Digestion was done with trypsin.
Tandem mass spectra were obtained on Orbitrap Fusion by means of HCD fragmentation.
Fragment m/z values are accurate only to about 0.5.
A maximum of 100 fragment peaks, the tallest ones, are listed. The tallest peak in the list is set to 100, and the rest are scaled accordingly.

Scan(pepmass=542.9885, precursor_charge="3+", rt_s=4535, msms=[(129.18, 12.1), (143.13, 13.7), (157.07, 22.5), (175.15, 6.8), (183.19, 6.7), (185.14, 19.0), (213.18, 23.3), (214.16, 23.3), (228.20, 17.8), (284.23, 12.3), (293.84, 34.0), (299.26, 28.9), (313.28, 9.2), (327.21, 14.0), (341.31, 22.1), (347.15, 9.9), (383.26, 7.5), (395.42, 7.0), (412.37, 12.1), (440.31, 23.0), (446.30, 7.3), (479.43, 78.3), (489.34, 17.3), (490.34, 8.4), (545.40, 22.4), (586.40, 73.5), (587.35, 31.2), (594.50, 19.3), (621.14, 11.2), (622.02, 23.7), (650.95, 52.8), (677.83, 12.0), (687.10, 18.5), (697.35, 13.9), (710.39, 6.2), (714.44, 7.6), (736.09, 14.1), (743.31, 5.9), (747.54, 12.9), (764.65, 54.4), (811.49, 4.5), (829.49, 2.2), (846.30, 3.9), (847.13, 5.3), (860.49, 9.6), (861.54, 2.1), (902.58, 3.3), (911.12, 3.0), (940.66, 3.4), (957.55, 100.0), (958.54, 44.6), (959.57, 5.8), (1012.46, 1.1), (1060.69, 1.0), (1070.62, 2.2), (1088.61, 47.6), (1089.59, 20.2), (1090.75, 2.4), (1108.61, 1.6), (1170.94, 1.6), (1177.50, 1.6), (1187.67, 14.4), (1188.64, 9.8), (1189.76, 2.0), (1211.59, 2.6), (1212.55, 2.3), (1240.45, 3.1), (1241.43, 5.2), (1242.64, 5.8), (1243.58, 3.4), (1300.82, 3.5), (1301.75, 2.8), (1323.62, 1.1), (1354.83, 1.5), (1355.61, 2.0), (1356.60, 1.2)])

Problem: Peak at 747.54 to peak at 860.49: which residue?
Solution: Peak-to-peak difference 112.95; matches leucine or isoleucine (L/I), residue mass 113.08.

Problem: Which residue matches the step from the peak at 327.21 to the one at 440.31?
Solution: Here the gap is 113.10, a match for leucine or isoleucine (L/I) with its residue mass of 113.08.

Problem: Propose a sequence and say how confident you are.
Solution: VGGILVMPLEEKLTK
Match confidence: very high
Could also be: nothing close

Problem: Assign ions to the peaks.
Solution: y4 489.34; y6 +EE 747.54; y7 +L 860.49; y8 +P 957.55; y8++ 479.43; y9 +M 1088.61; y10 +V 1187.67; y10++ 594.50; y11 +L 1300.82; y11++ 650.95; y13++ +GI 736.09; y14++ +G 764.65; b2 +VG 157.07; b4 +GI 327.21; b5 +L 440.31; y9-H2O 1070.62; a4 299.26; a5 412.37; a2 or y1-H2O 129.18; y7 13C 861.54; y8 13C 958.54; y9 13C 1089.59; y10 13C 1188.64; y11 13C 1301.75